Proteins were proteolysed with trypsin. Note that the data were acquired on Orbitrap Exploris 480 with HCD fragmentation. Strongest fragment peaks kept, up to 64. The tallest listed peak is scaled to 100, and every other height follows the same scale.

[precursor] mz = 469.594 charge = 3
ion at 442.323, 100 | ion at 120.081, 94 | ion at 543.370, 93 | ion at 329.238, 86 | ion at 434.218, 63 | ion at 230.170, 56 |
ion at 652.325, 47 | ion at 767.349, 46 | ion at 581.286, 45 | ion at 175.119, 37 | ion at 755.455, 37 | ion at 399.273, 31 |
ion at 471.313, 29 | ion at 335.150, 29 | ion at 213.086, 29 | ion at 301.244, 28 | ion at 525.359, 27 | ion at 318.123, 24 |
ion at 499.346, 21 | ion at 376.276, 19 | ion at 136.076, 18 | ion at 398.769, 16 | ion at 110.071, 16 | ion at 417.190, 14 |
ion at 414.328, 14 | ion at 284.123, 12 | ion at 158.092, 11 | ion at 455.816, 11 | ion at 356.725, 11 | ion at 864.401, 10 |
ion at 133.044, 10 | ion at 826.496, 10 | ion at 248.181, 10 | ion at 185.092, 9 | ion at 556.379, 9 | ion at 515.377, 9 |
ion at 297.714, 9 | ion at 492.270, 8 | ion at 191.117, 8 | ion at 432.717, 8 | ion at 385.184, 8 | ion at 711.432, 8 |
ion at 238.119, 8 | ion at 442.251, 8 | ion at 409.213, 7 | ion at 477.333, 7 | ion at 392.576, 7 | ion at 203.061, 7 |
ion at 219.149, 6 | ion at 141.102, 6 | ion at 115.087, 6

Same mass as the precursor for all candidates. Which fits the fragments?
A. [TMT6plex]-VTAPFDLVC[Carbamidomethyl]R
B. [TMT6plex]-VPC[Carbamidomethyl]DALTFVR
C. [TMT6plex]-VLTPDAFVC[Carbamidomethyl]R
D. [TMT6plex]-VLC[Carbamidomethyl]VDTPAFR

Choice C ([TMT6plex]-VLTPDAFVC[Carbamidomethyl]R).

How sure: almost certain, 99%
Identified fragments:
* 175.119 = y1
* 335.150 = y2
* 434.218 = y3
* 581.286 = y4
* 652.325 = y5
* 767.349 = y6
* 864.401 = y7
* 329.238 = b1
* 442.323 = b2
* 543.370 = b3
* 755.455 = b5
* 158.092 = y1-NH3
* 318.123 = y2-NH3
* 417.190 = y3-NH3
* 525.359 = b3-H2O
* 301.244 = a1
* 414.328 = a2
* 515.377 = a3
* 185.092 = PD-CO internal
* 213.086 = PD internal
* 284.123 = PDA internal
* 120.081 = imm. F
* 133.044 = imm. C(cam)
* 230.170 = cleaved tag